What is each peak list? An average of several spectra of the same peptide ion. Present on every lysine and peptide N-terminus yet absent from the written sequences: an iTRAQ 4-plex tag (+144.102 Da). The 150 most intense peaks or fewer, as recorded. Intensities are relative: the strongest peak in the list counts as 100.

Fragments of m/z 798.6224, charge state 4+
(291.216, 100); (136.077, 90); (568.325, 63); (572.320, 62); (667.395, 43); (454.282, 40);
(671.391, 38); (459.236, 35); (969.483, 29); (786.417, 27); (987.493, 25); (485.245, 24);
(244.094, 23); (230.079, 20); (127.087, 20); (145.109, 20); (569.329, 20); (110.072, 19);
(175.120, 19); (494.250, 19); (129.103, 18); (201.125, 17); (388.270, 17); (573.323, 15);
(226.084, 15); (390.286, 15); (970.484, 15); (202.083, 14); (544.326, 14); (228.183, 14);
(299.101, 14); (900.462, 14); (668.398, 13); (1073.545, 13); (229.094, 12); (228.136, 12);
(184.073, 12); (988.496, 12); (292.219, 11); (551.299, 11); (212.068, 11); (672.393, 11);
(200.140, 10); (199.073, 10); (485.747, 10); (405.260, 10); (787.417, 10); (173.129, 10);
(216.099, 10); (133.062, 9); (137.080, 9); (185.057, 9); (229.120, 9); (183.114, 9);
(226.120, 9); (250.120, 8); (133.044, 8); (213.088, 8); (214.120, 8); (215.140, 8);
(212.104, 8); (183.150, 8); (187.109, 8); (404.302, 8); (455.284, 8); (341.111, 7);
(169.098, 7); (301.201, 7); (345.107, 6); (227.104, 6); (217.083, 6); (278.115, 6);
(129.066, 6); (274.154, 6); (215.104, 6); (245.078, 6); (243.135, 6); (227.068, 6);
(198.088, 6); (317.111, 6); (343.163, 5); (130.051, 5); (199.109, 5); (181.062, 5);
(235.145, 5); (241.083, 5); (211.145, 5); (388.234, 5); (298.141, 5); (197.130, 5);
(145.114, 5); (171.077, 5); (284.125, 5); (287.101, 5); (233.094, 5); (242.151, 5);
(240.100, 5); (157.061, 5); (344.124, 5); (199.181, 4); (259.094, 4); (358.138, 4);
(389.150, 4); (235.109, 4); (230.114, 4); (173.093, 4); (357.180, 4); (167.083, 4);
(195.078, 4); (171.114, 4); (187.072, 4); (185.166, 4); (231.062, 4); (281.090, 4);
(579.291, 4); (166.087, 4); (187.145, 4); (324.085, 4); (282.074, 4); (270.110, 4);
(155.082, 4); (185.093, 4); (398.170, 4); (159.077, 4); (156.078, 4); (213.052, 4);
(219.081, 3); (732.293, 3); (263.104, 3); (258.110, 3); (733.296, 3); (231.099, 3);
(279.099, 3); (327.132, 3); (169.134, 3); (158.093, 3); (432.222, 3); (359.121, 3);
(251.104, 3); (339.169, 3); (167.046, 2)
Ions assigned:
y1 +K 291.216
y2 +Y 454.282
y3 +N 568.325
y4 +V 667.395
y7 +ENY 1073.545
b1 +E 274.154
b3 +AN 459.236
b4 +I 572.320
b5 +V 671.391
b6 +D 786.417
b7 +N 900.462
b8 +S 987.493
y3-NH3 551.299
b8-H2O 969.483
a4 544.326
internal SI-CO 173.129
internal SI-H2O 183.114
internal NS-H2O 184.073
internal VD-CO 187.109
internal NI-CO 200.140
internal SI 201.125
internal NS 202.083
internal VN 214.120
internal VD 215.104
internal NE-CO 216.099
internal MS 219.081
internal NE-H2O 226.084
internal NI 228.136
internal NN 229.094
internal VE 229.120
internal DN 230.079
internal DD 231.062
internal NE 244.094
internal NY-CO 250.120
internal NY 278.115
internal DNS-H2O 299.101
internal DNS 317.111
internal END-H2O 341.111
internal VEN 343.163
internal NDD 345.107
internal NNE 358.138
internal END 359.121
immonium Y 136.077
tag ion 145.109
immonium Y iso1 137.080
y1 iso1 292.219
y2 iso1 455.284
y3 iso1 569.329
b4 iso1 573.323
y4 iso1 668.398
b5 iso1 672.393
b6 iso1 787.417
b8-H2O iso1 970.484
b8 iso1 988.496
Top candidate: EANIVDNSIMSNNENDDVENYVNYK (99%)
Modifications: only the fixed ones; Matched intensity: 64%; Bond coverage: 12 of 24; Order not shown by the fragments: A2-N3, I9-V18, E19-Y21

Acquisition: Sample from Plasmodium falciparum. Fragmentation by HCD.